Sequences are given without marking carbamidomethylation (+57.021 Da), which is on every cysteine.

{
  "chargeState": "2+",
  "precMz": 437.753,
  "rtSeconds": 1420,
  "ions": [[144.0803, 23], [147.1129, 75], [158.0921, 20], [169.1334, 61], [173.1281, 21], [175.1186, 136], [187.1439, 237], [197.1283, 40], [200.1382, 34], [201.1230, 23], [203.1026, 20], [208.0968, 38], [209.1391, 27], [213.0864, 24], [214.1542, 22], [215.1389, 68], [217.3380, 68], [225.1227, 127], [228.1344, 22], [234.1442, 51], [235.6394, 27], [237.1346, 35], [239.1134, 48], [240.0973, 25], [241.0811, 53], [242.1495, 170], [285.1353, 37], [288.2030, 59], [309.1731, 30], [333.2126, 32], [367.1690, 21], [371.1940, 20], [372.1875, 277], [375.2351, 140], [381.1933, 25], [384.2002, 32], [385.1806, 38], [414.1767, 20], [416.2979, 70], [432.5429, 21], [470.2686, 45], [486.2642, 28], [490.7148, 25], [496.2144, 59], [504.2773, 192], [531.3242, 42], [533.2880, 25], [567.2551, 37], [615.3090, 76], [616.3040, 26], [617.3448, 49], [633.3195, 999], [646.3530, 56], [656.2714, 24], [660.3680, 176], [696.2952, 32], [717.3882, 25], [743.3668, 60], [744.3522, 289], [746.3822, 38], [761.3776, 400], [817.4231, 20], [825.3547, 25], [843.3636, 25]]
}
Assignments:
| m/z | ion |
|---|---|
| 147.1129 | y1 |
| 416.2979 | y3 |
| 531.3242 | y4 |
| 660.3680 | y5 |
| 215.1389 | b2 |
| 615.3090 | b5 |
| 197.1283 | b2-H2O |
| 187.1439 | a2 |
Best match: TLEDRLK
Match probability: 0.60
Other contenders: TLEDLRK (confidence 0.30); TLDEKLR (confidence 0.10)
Another precursor seems to contribute: HTEQAEFHVSK [z=3] - y2 234.1442, b2 239.1134, y3 333.2126, y4 470.2686, b4 496.2144, b5 567.2551, y5 617.3448, b6 696.2952, y6 746.3822, y7 817.4231, b7 843.3636

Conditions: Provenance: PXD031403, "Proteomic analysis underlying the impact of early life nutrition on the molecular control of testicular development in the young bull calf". Organism: Bos taurus. The sample: material: testes parenchyma. Protease for the digest: trypsin. Tandem mass spectra were obtained on Q Exactive by means of HCD fragmentation.